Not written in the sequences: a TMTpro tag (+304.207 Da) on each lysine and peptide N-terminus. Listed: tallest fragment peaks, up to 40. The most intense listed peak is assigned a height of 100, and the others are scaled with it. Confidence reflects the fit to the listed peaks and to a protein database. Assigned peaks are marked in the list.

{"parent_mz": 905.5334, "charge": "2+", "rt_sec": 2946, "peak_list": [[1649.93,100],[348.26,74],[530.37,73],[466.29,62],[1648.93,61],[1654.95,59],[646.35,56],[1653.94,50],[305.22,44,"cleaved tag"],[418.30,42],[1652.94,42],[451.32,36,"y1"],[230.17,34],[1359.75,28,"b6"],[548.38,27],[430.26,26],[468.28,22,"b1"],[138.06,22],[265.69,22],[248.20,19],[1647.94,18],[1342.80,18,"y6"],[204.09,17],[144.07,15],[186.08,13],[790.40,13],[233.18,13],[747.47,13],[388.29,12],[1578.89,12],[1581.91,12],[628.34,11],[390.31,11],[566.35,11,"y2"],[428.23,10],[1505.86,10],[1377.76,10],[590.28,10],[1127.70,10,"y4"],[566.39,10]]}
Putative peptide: YSQKEDK [90%]
PTMs: only the fixed ones; Molecular formula: C62[13C]21H135N13[15N]6O24; Matched intensity: 15%; Backbone bonds with an ion: 4 of 6; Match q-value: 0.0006; Residues whose order the peaks leave open: S2-Q3, K4-E5

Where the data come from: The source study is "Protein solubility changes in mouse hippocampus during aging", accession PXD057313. Material from Mus musculus was analysed. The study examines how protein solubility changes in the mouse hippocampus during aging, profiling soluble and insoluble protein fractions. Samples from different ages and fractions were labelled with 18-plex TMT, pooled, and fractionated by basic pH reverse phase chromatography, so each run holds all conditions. Digestion protease: trypsin. Acquisition details: instrument Orbitrap Exploris 480, fragmentation HCD.